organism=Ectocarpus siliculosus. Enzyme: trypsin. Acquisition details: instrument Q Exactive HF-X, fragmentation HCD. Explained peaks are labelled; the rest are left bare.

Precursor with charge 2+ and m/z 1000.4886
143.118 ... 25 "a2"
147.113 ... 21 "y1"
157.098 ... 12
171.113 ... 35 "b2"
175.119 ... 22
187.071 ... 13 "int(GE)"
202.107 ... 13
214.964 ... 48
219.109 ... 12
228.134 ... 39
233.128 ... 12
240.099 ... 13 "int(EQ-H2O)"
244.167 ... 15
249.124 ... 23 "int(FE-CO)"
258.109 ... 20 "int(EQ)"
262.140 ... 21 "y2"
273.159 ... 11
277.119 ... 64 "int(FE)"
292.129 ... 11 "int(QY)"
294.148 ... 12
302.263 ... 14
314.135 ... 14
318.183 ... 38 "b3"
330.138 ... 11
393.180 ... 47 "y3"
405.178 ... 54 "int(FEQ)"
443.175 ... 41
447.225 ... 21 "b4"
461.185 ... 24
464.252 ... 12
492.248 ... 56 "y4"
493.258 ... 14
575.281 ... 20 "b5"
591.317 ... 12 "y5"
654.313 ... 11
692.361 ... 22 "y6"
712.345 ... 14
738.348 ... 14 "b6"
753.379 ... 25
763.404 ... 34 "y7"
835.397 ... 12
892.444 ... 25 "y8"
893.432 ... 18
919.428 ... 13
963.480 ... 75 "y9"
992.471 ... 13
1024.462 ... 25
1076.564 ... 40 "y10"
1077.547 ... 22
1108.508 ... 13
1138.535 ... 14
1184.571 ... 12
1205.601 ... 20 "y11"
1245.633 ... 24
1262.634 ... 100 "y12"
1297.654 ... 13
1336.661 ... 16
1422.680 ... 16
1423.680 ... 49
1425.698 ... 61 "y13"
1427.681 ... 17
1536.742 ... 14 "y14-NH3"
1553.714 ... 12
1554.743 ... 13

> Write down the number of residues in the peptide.
Length: 18 residues.

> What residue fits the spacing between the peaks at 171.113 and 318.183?
The gap equals 147.070 and corresponds to phenylalanine (F), which has a residue mass of 147.068.

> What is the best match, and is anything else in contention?
AVFEQYGEIAEATVVMDK
Confidence: 99%